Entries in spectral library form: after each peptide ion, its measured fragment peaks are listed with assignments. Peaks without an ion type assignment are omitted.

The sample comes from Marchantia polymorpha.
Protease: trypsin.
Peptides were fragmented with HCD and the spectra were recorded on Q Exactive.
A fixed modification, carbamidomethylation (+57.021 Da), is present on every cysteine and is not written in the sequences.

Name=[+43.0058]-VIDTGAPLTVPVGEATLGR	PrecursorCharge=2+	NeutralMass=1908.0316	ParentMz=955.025
m/z (Th)|I|Annotation
115.087|0.13|a1
143.082|0.33|b1
183.149|0.08|int PL-CO
211.144|0.08|int PL
217.082|0.06|int DT
232.140|0.12|y2
256.093|0.08|int DTG-H2O
256.166|0.22|b2
274.103|0.07|int DTG
294.181|0.17|int PLT-H2O
312.156|0.07|int IDT-H2O
312.193|0.12|int PLT
330.166|0.09|int IDT
345.141|0.17|int DTGA
371.193|0.20|b3
454.230|0.17|b4-H2O
472.241|0.13|b4
511.252|0.86|b5-H2O
517.311|0.09|y5
529.262|0.30|b5
582.289|0.06|b6-H2O
600.299|0.21|b6
655.379|0.09|y13 2+
703.375|0.07|y7
899.496|1.00|y9
998.564|0.14|y10
1099.613|0.15|y11
1309.750|0.80|y13
1437.813|0.06|y15
//
Match confidence: 0.90

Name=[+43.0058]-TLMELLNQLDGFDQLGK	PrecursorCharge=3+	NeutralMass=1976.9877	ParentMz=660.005
m/z (Th)|I|Annotation
101.072|0.18|Q immonium
104.053|0.13|M immonium
120.081|1.00|F immonium
129.103|0.24|y1-H2O
145.061|0.23|b1
147.113|0.13|y1
204.134|0.17|y2
240.135|0.54|b2-H2O
258.146|0.25|b2
261.091|0.19|int ME
374.175|0.25|int LME
389.185|0.18|b3
518.227|0.25|b4
560.310|0.11|y5
631.304|0.20|b5
764.392|0.22|y7
879.428|0.50|y8
992.490|0.27|y9
//
Match confidence: 0.90